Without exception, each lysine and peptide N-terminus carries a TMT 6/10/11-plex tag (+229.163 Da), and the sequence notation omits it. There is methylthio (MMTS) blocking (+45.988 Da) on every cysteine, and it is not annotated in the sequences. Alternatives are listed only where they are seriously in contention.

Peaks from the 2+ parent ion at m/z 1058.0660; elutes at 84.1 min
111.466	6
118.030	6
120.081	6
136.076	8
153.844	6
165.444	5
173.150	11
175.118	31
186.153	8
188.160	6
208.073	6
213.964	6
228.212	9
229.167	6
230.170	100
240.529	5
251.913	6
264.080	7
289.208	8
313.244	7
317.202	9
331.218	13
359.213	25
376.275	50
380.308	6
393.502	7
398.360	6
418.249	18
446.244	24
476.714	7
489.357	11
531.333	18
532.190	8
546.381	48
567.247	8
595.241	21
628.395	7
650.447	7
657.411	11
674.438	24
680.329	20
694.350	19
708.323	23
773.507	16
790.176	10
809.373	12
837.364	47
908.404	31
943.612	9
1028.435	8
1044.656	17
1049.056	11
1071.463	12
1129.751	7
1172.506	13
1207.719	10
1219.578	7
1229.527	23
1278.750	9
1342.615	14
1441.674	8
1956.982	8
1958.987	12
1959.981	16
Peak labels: 376.275 = y1, 489.357 = y2, 546.381 = y3, 674.438 = y4, 773.507 = y5, 943.612 = y7, 1044.656 = y8, 1207.719 = y9, 1278.750 = y10, 359.213 = b1, 446.244 = b2, 595.241 = b3, 708.323 = b4, 837.364 = b5, 908.404 = b6, 1071.463 = b7, 1172.506 = b8, 1229.527 = b9, 1342.615 = b10, 1441.674 = b11, 657.411 = y4-NH3, 331.218 = a1, 418.249 = a2, 567.247 = a3, 680.329 = a4, 809.373 = a5, 1049.056 = p-H2O++, 136.076 = Y immonium, 230.170 = tag ion
Peptide candidates:
1. ESCLEAYTGIVQGLK (confidence 0.99)
Mods: only the fixed ones
Formula: C87[13C]8H157N19[15N]2O28S2
Calculated mass: 2114.1157 Da
Mass error: +0.8 ppm
Bond coverage: 14 of 14
Protein match: Importin subunit beta-1 (KPNB1, G1T9F3)
Precursor neutral mass: 2114.117 Da
Stretches of unproven order: none

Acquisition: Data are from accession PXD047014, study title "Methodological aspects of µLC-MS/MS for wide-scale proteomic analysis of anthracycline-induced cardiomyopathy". Sample origin: Oryctolagus cuniculus. The protease used was trypsin. Instrument: Q Exactive (fragmentation by HCD).